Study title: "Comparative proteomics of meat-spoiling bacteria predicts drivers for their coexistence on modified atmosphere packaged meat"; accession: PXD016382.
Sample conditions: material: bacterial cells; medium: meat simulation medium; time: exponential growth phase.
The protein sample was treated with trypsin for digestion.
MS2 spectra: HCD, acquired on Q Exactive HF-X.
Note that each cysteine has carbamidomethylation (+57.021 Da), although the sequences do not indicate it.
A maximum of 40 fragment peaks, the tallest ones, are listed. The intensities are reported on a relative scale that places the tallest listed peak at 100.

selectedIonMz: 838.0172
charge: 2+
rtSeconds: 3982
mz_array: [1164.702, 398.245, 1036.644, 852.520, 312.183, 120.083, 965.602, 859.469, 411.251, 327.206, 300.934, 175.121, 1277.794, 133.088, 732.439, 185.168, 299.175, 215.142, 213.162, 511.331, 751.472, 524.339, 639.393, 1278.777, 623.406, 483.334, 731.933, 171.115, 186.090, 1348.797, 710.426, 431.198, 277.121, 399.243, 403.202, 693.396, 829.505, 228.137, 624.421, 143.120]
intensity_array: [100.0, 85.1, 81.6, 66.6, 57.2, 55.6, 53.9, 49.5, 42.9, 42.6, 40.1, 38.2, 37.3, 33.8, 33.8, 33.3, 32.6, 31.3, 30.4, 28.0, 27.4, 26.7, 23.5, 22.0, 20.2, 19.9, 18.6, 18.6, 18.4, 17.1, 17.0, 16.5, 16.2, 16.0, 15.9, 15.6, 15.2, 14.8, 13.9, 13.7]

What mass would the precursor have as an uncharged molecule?
1674.020 Da, found by subtracting 1.00728 from the m/z and multiplying the difference by 2.

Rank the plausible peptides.
VLNALQALTQVLVHR - very high

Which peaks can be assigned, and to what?
y1 +R	175.121
y2 +H	312.183
y3 +V	411.251
y4 +L	524.339
y5 +V	623.406
y6 +Q	751.472
y7 +T	852.520
y8 +L	965.602
y9 +A	1036.644
y10 +Q	1164.702
y11 +L	1277.794
y13++ +NA	731.933
b2 +VL	213.162
b3 +N	327.206
b4 +A	398.245
b5 +L	511.331
b6 +Q	639.393
b7 +A	710.426
b7-NH3	693.396
a2	185.168
a5	483.334
precursor-NH3++	829.505
internal NA	186.090
internal LT	215.142
internal LN	228.137
internal LNA	299.175